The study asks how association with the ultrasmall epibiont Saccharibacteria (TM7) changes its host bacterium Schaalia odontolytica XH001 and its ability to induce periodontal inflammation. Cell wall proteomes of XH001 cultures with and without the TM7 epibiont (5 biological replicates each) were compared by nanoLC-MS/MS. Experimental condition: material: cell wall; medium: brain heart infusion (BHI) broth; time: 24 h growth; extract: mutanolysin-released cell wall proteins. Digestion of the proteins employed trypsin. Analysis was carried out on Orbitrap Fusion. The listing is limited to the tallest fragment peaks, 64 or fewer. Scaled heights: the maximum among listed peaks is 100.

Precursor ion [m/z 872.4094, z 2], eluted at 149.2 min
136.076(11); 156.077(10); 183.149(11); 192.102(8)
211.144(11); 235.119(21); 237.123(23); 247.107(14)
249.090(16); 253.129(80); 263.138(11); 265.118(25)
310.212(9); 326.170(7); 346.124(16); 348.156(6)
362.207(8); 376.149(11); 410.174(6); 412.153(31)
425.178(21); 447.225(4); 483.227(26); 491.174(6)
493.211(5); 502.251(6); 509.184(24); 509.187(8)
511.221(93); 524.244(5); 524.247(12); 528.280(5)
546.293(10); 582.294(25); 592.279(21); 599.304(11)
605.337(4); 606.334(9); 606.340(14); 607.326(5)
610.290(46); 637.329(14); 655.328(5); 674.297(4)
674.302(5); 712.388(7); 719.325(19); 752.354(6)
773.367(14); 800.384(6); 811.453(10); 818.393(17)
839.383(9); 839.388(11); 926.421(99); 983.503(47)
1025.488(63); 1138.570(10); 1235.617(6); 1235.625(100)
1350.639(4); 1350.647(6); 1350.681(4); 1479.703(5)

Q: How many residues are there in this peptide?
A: Number of residues: 16.

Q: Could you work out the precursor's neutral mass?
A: (m/z − 1.00728) × 2 = 1742.804 Da.

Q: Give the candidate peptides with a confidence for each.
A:
#1 YTEDPIVSSDIVGDPH, 99%

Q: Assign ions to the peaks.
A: immonium Y (136.08); y1 (156.08); int PI-CO (183.15); int PI (211.14); y2-H2O (235.12); a2 (237.12); b2-H2O (247.11); y2 (253.13); b2 (265.12); int PIV (310.21); int DPI (326.17); int TED (346.12); b3-H2O (376.15); y4 (425.18); b4-H2O (491.17); b4 (509.19); y5 (524.25); int PIVSSD (599.30); y6 (637.33); b6 (719.33); y7 (752.35); b7-H2O (800.38); b7 (818.39); y8 (839.39); y9 (926.42); y10 (1025.49); y11 (1138.57); y12 (1235.63); y13 (1350.65); y14 (1479.70)

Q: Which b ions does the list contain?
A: b2, b4, b6 and b7.

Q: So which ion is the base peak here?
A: That peak, m/z 1235.625, is y12: the last 12 residues (PIVSSDIVGDPH), charge 1+.